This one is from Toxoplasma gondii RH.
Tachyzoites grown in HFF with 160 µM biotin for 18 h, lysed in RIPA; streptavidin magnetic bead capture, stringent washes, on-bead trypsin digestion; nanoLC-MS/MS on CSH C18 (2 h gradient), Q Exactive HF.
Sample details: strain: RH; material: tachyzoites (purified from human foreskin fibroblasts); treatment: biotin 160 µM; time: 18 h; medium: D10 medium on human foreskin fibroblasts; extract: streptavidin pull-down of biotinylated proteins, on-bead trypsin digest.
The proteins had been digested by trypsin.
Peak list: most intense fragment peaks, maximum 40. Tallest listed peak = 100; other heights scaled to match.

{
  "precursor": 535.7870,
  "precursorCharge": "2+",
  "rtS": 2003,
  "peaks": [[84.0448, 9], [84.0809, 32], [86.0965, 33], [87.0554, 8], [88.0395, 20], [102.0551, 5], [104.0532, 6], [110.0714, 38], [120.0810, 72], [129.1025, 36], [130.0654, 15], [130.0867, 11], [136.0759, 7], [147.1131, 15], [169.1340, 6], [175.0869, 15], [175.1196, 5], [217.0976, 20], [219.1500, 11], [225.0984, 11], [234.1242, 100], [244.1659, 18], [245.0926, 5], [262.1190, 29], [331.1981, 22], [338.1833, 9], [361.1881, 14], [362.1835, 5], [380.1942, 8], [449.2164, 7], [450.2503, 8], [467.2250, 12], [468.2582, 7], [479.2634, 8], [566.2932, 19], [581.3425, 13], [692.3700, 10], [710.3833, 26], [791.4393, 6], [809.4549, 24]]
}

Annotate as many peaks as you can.
y1 (147.1131); y2 (244.1659); y3 (331.1981); y4 (468.2582); y5 (581.3425); y6 (710.3833); y7 (809.4549); b2 (262.1190); b3 (361.1881); y1-H2O (129.1025); y1-NH3 (130.0867); y4-H2O (450.2503); y6-H2O (692.3700); y7-H2O (791.4393); b2-NH3 (245.0926); a1 (87.0554); a2 (234.1242); int(HS) (225.0984); int(LHS) (338.1833); int(ELH-H2O) (362.1835); int(ELH) (380.1942); int(ELHS) (467.2250); int(VELH) (479.2634); imm. E-H2O (84.0448); imm. K-NH3 (84.0809); imm. L/I (86.0965); imm. E (102.0551); imm. H (110.0714); imm. F (120.0810)

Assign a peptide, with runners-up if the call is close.
NFVELHSPK
Reliability: near certain, 99%

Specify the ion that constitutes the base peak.
It is a2 at m/z 234.1242: the first 2 residues (NF), charge 1+, minus CO.

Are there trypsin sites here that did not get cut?
Missed sites: 0.

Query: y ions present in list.
y1, y2, y3, y4, y5, y6 and y7.

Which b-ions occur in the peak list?
b2 and b3.